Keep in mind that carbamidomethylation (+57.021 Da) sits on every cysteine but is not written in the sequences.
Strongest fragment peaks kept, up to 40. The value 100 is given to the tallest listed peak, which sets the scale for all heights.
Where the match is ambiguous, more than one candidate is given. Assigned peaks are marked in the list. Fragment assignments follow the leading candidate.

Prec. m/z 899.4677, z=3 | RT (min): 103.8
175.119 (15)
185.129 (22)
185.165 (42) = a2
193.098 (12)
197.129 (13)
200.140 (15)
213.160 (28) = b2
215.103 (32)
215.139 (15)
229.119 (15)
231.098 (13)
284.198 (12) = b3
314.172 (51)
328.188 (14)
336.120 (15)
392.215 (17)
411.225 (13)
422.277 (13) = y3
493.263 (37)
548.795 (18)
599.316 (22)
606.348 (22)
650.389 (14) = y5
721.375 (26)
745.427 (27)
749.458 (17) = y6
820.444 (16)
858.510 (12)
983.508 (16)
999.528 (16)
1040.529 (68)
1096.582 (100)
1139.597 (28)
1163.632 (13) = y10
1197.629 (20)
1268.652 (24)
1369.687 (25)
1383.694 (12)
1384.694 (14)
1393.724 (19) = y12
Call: LVANTLM[Oxidation]NDTTLTEDEAVVEVFKK
Confidence in the match: 90%
Modifications: oxidation on M7; Chemical formula: C117H194N28O42S; Error: +6.9 ppm; Share of listed intensity explained: 17%; Neutral mass: 2695.381 Da; Residues the ladder does not order: L1-V2, N4-L12, T13-E14, D15-V18, E20-V21, F22-K24
Likely also present: VDVLTEVGYVDITGTSK/2 at m/z 898.47, with b2 215.103, b3 314.172, y4 392.215, y5 493.263, y6 606.348, y7 721.375, y8 820.444, y9 983.508, y10 1040.529, y11 1139.597, y13 1369.687

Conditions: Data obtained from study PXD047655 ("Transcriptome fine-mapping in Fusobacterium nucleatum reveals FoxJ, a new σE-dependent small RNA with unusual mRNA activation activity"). The sample is from Fusobacterium nucleatum subsp. nucleatum ATCC 23726. Digestion of the proteins employed trypsin. Mass spectrometer Orbitrap Fusion, fragmentation HCD.